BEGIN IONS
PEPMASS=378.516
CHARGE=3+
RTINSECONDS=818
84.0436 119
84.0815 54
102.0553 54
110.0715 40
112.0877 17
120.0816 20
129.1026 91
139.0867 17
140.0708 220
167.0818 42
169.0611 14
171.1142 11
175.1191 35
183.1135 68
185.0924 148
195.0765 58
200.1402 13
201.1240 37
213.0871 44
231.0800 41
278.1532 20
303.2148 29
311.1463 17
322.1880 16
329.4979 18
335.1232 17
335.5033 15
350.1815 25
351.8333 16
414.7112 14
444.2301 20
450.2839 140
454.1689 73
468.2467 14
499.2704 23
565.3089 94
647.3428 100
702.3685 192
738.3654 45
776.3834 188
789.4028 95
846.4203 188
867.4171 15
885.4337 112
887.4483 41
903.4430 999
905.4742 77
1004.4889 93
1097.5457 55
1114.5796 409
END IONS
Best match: ETGGSHDKRF, 99%
Modifications: none | Theoretical neutral mass: 1132.5261 Da | Intensity explained: 54% | Precursor neutral mass: 1132.526 Da | Order not fixed by the main ion series: R9-F10
Labelled peaks:
903.4430,y8+
702.3685,y5+
846.4203,y7+
450.2839,y3+
84.0436,imm. E-H2O
885.4337,y8-H2O+
789.4028,y6+
565.3089,y4+
1004.4889,y9+
84.0815,imm. K-NH3
102.0553,a1+
213.0871,b2-H2O+
110.0715,imm. H
120.0816,imm. F
112.0877,imm. R-NH3
322.1880,y2+
335.5033,y9+++
414.7112,y7-H2O++

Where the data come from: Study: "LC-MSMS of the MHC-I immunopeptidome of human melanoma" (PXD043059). Organism of origin: Homo sapiens. The sample: extract: MHC class I immunoprecipitated peptides. The workflow contained no protease digestion step. MS/MS acquired on orbitrap.